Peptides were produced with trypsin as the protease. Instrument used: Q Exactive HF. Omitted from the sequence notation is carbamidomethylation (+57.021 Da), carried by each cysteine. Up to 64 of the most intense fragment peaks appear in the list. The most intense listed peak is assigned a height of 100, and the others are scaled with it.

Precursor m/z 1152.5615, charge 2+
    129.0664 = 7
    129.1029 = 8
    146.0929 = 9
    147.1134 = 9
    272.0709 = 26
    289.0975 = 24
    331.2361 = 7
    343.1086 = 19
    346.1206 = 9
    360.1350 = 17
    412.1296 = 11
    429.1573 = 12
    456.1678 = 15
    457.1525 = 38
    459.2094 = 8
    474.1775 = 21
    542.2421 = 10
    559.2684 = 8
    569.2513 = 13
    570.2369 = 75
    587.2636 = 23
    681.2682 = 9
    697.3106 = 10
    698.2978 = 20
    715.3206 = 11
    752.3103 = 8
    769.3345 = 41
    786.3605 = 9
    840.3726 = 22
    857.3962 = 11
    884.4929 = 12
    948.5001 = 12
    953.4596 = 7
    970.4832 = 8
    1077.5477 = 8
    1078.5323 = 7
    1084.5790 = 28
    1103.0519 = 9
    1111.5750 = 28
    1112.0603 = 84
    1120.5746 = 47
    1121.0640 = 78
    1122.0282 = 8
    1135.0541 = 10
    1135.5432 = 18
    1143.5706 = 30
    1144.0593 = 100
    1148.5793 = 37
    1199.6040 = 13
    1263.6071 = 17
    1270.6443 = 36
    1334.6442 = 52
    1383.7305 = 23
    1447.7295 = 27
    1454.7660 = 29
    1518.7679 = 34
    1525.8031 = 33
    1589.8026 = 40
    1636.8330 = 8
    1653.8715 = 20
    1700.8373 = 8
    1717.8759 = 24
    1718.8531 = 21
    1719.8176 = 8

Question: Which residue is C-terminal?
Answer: K, lysine.

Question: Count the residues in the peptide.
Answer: 21 residues in total.

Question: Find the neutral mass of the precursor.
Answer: 2303.108 Da, found by subtracting 1.00728 from the m/z and multiplying the difference by 2.

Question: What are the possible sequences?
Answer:
  QCANLQAAIADAEQRGEM[Oxidation]ALK [confident]

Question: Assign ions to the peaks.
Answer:
- y1-H2O, 129.1029
- y1, 147.1134
- b2-NH3, 272.0709
- b2, 289.0975
- y3, 331.2361
- b3-NH3, 343.1086
- int(CAN), 346.1206
- b3, 360.1350
- b4-H2O, 456.1678
- b4-NH3, 457.1525
- b4, 474.1775
- a5, 559.2684
- b5-H2O, 569.2513
- b5-NH3, 570.2369
- b5, 587.2636
- b6-H2O, 697.3106
- b6-NH3, 698.2978
- b6, 715.3206
- b7-NH3, 769.3345
- b7, 786.3605
- b8-NH3, 840.3726
- b8, 857.3962
- y8, 948.5001
- b9-NH3, 953.4596
- b9, 970.4832
- y9, 1077.5477
- y10-CH4SO, 1084.5790
- prec-NH3²⁺, 1144.0593
- y10, 1148.5793
- y11-CH4SO, 1199.6040
- y11, 1263.6071
- y12-CH4SO, 1270.6443
- y12, 1334.6442
- y13-CH4SO, 1383.7305
- y13, 1447.7295
- y14-CH4SO, 1454.7660
- y14, 1518.7679
- y15-CH4SO, 1525.8031
- y15, 1589.8026
- y16-CH4SO, 1653.8715
- y16-NH3, 1700.8373
- y16, 1717.8759

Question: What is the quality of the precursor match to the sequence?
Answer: The theoretical m/z is 1152.5572, which gives an error of +3.7 ppm.

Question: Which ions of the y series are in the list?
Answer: y1, y3, y8, y9, y10, y11, y12, y13, y14, y15 and y16.

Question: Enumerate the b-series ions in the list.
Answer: b2, b3, b4, b5, b6, b7, b8 and b9.

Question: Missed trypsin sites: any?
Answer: 1; cleavage was missed after R15.